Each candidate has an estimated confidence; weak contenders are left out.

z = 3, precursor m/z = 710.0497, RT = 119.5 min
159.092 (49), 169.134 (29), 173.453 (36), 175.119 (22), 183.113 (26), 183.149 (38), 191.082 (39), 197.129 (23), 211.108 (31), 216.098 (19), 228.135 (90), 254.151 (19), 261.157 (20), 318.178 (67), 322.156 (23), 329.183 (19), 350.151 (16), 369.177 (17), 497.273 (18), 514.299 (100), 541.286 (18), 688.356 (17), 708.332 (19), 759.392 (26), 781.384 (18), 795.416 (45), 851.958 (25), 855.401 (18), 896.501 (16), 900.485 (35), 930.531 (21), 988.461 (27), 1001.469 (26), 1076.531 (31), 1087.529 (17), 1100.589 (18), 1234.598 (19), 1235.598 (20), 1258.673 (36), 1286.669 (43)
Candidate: LNTPIGPLRFDFGWPVGNK
Match probability: 0.90
Modified residues: none
Elemental formula: C101H150N26O25
Cleavages seen: 7 of 18
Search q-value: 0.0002
From protein: Outer membrane protein, OMP85 family (HMPREF0397_1768, D5REY3)
Taxon: Fusobacterium nucleatum
Precursor neutral mass: 2127.127 Da
Fragment assignments: 159.092 [imm W]; 169.134 [int PV-CO]; 197.129 [int PV]; 211.108 [b2-NH3+]; 216.098 [int NT]; 228.135 [b2+]; 254.151 [int PVG]; 261.157 [y2+]; 318.178 [y3+]; 329.183 [b3+]; 497.273 [y5-NH3+]; 514.299 [y5+]; 795.416 [y14++]; 851.958 [y15++]; 900.485 [y16++]

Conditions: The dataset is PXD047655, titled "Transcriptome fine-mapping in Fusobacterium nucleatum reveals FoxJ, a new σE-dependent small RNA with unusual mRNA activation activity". Sampled organism(s): Fusobacterium nucleatum subsp. nucleatum ATCC 23726. Experimental condition: strain: ATCC 23726; material: cells; genome: NZ_CP028109.1. Digestion protease: trypsin. The spectra come from Orbitrap Fusion, and fragmentation was by HCD.